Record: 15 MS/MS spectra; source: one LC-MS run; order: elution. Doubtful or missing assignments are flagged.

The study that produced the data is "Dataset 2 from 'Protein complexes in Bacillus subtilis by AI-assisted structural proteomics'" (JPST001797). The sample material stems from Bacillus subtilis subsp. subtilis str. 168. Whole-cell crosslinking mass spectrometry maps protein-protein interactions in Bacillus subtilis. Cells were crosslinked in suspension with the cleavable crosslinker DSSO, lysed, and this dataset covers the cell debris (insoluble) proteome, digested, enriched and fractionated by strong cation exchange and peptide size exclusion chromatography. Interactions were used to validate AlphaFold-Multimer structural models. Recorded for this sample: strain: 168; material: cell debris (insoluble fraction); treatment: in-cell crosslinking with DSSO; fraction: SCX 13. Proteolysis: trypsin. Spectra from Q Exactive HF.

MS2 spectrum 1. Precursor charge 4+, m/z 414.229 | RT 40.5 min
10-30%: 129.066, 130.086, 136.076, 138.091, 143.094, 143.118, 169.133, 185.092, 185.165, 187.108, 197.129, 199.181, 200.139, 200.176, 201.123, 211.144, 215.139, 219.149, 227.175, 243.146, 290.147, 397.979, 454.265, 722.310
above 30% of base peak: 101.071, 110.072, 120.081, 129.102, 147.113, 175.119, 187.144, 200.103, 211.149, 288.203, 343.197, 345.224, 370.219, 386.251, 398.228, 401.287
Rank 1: unknown

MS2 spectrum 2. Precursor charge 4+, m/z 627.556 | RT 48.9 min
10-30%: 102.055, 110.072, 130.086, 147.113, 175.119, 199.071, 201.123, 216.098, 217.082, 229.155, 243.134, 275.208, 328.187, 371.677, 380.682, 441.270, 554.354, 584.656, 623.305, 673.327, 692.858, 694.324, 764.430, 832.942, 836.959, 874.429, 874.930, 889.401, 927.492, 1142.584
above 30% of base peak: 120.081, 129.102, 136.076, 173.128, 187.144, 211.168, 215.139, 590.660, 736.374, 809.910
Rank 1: KSNTQNSEFSLESQYFNDIKK - almost certain, 99%
Modifications: none | Molecular formula: C109H167N29O39 | Explained intensity: 72% | Protein: Putative carboxypeptidase YodJ (yodJ, O34866)
Explained peaks:
102.055: Imm-E
120.081: Imm-F
129.102: y1-H2O
130.086: y1-NH3
136.076: Imm-Y
147.113: y1
173.128: int(SL-CO)
199.071: int(SE-H2O)
201.123: int(SL)
215.139: int(LE-CO)
216.098: int(NT)
217.082: int(SE)
243.134: int(LE)
275.208: y2
371.677: b7-H2O++
380.682: b7++
623.305: parent-NH3++++
673.327: b6
692.858: y11++
736.374: y12++
764.430: y6
809.910: y13++
874.429: y14++
874.930: y14++ iso1
889.401: b8
927.492: y7
1142.584: y9

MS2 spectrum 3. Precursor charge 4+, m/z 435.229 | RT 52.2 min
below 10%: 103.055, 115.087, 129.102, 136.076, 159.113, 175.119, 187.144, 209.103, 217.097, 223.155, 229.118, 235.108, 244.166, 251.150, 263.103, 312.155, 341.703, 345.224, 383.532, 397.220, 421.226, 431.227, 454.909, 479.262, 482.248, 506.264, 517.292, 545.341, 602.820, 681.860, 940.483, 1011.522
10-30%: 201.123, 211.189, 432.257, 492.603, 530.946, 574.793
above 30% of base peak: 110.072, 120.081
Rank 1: FDLTLHAEEHLSGIR - almost certain, 99%
Modifications: none | Molecular formula: C77H120N22O24 | Explained intensity: 77% | Protein: Plipastatin synthase subunit B (ppsB, P39846)
Explained peaks:
110.072: Imm-H
120.081: Imm-F
175.119: y1
201.123: int(LS)
209.103: int(HA)
223.155: int(LH-CO)
229.118: int(DL)
235.108: a2
251.150: int(LH)
263.103: b2
341.703: y6++
345.224: y3
383.532: y10+++
397.220: y7-H2O++
421.226: y11+++
432.257: y4
454.909: y12+++
492.603: y13+++
506.264: y9++
530.946: y14+++
545.341: y5
574.793: y10++
681.860: y12++
940.483: y8
1011.522: y9

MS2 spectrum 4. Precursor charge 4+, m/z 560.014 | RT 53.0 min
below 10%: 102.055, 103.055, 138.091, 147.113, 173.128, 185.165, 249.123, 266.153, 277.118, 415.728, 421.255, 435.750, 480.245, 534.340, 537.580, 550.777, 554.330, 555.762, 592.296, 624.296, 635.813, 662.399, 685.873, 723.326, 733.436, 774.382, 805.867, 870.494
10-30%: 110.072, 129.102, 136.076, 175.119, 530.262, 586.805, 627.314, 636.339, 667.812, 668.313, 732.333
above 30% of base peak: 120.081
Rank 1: KYSTFFESM[+15.9949]DDHAQLFVR - almost certain, 99%
Modifications: oxidation on M9 | Molecular formula: C101H145N25O31S | Explained intensity: 74% | Protein: Exo-glucosaminidase LytG (lytG, O32083)
Explained peaks:
102.055: Imm-E
110.072: Imm-H
120.081: Imm-F
136.076: Imm-Y
175.119: y1
249.123: int(TF)
277.118: int(FE)
421.255: y3
435.750: y7++
480.245: b4
534.340: y4
537.580: y13+++
550.777: y9++
555.762: parent-NH3++++
592.296: y10-CH4SO++
624.296: y10++
627.314: b5
635.813: y11-CH4SO++
662.399: y5
667.812: y11++
668.313: y11++ iso1
723.326: y12-H2O++
732.333: y12++
733.436: y6
774.382: b6
805.867: y13++
870.494: y7

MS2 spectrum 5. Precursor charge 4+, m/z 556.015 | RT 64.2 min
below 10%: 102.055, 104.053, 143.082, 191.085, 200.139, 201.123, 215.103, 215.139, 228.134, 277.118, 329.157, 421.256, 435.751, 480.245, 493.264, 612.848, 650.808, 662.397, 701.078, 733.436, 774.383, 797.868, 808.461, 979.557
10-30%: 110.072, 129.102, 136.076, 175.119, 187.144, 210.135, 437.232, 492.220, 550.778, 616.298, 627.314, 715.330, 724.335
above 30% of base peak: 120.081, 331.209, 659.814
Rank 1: KYSTFFESMDDHAQLFVR - almost certain, 99%
Modifications: none | Molecular formula: C101H145N25O30S | Explained intensity: 64% | Protein: Exo-glucosaminidase LytG (lytG, O32083)
Explained peaks:
102.055: Imm-E
104.053: Imm-M
110.072: Imm-H
120.081: Imm-F
136.076: Imm-Y
175.119: y1
277.118: int(FE)
421.256: y3
435.751: y7++
480.245: b4
493.264: y8++
550.778: y9++
616.298: y10++
627.314: b5
650.808: y11-H2O++
659.814: y11++
662.397: y5
715.330: y12-H2O++
724.335: y12++
733.436: y6
774.383: b6
797.868: y13++

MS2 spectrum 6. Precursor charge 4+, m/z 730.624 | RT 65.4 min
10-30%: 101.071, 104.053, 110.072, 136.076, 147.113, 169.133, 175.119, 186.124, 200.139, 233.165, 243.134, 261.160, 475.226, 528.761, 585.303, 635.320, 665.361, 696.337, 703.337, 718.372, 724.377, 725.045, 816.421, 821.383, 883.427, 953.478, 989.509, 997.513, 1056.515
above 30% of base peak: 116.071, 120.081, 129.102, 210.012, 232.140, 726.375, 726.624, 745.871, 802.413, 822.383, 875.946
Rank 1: ETGKPVAMQNIFIVEASHHIIDQEGR - highly likely, 90%
Modifications: none | Molecular formula: C127H203N37O40S | Explained intensity: 57% | Protein: DUF3048 domain-containing protein (yerB, A0AC62A1V3)
Explained peaks:
101.071: Imm-Q
104.053: Imm-M
110.072: Imm-H
120.081: Imm-F
175.119: y1
186.124: int(GK)
232.140: y2
233.165: int(IF-CO)
261.160: int(IF)
528.761: b10++
585.303: b11++
665.361: b7-H2O
696.337: y12++
726.375: parent-NH3++++
726.624: parent-NH3++++ iso1
745.871: y13++
802.413: y14++
875.946: y15++
989.509: y17++
1056.515: b10

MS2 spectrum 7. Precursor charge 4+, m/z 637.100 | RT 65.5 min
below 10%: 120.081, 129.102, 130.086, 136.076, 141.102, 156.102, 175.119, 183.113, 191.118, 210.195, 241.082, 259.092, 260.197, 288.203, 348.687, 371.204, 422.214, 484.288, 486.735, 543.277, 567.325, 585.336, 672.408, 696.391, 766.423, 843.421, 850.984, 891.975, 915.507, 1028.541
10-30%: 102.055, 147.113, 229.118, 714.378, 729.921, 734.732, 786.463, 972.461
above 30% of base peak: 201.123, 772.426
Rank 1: no reliable match

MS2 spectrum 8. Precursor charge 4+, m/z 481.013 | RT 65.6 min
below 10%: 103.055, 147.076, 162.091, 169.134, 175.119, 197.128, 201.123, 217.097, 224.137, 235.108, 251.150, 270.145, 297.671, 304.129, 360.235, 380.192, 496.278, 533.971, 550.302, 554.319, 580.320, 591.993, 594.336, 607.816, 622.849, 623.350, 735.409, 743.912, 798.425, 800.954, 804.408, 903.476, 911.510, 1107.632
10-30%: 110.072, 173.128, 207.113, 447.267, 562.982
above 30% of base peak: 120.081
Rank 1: FSSIELHPVLGFFSGKR - almost certain, 99%
Modifications: none | Molecular formula: C91H137N23O23 | Explained intensity: 88% | Protein: PTS system glucosamine-specific EIICBA component (gamP, P39816)
Explained peaks:
110.072: Imm-H
120.081: Imm-F
169.134: int(PV-CO)
173.128: int(SI-CO)
175.119: y1
197.128: int(PV)
201.123: int(SI)
207.113: a2
217.097: b2-H2O
224.137: y4++
235.108: b2
251.150: int(LH)
297.671: y5++
304.129: b3-H2O
360.235: y3
380.192: int(ELH)
447.267: y4
496.278: y13+++
533.971: y14+++
554.319: y10++
562.982: y15+++
591.993: y16+++
594.336: y5
622.849: y11++
623.350: y11++ iso1
743.912: y13++
798.425: y7
911.510: y8
1107.632: y10

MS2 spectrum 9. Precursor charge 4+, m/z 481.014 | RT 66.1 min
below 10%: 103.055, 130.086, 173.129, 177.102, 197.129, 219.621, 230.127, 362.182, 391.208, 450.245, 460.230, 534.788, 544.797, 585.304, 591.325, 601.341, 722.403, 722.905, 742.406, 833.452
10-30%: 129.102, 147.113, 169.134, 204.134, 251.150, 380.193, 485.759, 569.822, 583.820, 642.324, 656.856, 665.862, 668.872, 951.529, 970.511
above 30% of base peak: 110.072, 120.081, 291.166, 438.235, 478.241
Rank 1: RFSSIELHPVLGFFSGK - almost certain, 99%
Modifications: none | Molecular formula: C91H137N23O23 | Explained intensity: 93% | Protein: PTS system glucosamine-specific EIICBA component (gamP, P39816)
Explained peaks:
110.072: Imm-H
120.081: Imm-F
129.102: y1-H2O
130.086: y1-NH3
147.113: y1
169.134: int(PV-CO)
197.129: int(PV)
204.134: y2
219.621: y4++
251.150: int(LH)
291.166: y3
362.182: int(ELH-H2O)
380.193: int(ELH)
391.208: b3
438.235: y4
450.245: a4
460.230: b4-H2O
478.241: b4
485.759: b8++
544.797: y10++
583.820: b10++
585.304: y5
591.325: b5
601.341: y11++
642.324: y6
656.856: y12-H2O++
665.862: y12++
668.872: b12++
722.403: y13++
722.905: y13++ iso1
742.406: b13++
833.452: b7
951.529: y9
970.511: b8

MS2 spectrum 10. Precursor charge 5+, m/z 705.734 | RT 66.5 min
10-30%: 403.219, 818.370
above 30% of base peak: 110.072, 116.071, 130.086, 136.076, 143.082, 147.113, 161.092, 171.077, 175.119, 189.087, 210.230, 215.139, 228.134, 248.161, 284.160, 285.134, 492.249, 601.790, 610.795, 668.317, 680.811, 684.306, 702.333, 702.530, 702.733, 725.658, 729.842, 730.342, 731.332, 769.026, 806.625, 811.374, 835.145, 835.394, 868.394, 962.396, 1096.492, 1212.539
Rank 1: no confident match

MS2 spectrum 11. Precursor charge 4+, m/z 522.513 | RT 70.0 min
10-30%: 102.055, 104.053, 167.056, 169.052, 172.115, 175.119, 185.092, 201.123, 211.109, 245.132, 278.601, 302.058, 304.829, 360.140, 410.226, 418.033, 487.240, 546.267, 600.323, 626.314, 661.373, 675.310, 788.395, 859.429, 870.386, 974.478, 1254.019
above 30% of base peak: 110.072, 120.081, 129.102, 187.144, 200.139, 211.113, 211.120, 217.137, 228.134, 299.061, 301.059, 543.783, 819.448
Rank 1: EGVKTEEDIINAIEDFHK - highly likely, 90%
Modifications: none | Molecular formula: C91H143N23O33 | Explained intensity: 38% | Protein: Transcriptional activator protein med (med, O32436)
Explained peaks:
102.055: a1
110.072: Imm-H
120.081: Imm-F
129.102: y1-H2O
360.140: int(TEE)
487.240: y8++
543.783: y9++
546.267: y4
600.323: y10++
626.314: b6-H2O
675.310: y5
788.395: y6
859.429: y7
870.386: b8-H2O

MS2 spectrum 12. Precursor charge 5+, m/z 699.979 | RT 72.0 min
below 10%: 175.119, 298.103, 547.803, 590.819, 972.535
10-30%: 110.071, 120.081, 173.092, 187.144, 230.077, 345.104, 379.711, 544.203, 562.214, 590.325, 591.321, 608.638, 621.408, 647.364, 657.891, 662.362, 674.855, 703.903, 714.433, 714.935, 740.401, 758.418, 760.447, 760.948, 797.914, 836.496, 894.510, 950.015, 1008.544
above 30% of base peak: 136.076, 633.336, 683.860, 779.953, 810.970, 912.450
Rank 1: ALTITNVPGSTLSREADYTVLLHAGPEIAVASTK - about even, 60%
Explained peaks:
110.071: Imm-H
136.076: Imm-Y
590.819: y12++
591.321: y12++ iso1
647.364: y13++
703.903: y14++
797.914: b16-NH3++
972.535: y10

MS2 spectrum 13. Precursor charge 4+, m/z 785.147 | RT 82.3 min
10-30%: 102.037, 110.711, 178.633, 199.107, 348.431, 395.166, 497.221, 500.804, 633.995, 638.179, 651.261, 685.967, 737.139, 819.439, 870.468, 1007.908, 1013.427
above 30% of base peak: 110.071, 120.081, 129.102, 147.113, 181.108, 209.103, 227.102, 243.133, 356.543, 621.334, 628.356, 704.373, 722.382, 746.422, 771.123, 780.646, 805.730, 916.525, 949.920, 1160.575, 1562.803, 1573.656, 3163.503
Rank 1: HAGELLTPPGKDEM[+15.9949]DQFPELVAHTFTIK - highly likely, 90%
Modifications: oxidation on M14 | Molecular formula: C141H217N35O44S | Explained intensity: 59% | Protein: Ribosome biogenesis GTPase YqeH (yqeH, A0A8I1WD52)
Explained peaks:
110.071: Imm-H
120.081: Imm-F
129.102: y1-H2O
147.113: y1
181.108: a2
199.107: int(TP)
209.103: b2
227.102: int(PE)
243.133: int(EL)
395.166: b4
621.334: b6
628.356: y11++
704.373: b7-H2O
722.382: b7
746.422: y6
780.646: parent-H2O++++
819.439: b8
916.525: y8

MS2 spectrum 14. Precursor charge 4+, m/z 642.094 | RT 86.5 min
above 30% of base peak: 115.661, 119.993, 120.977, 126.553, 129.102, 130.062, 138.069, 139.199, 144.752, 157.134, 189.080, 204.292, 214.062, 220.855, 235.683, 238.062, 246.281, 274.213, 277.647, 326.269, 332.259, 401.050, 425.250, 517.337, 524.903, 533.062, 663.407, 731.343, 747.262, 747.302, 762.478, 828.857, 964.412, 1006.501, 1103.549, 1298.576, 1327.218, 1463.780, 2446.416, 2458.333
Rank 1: unassigned

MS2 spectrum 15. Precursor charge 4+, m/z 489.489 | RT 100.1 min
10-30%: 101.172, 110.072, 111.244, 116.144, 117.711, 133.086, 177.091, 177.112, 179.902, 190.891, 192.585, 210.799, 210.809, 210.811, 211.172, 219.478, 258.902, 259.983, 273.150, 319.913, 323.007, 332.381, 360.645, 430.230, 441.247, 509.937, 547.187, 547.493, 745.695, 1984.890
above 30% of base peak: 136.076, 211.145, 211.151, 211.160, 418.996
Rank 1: no reliable match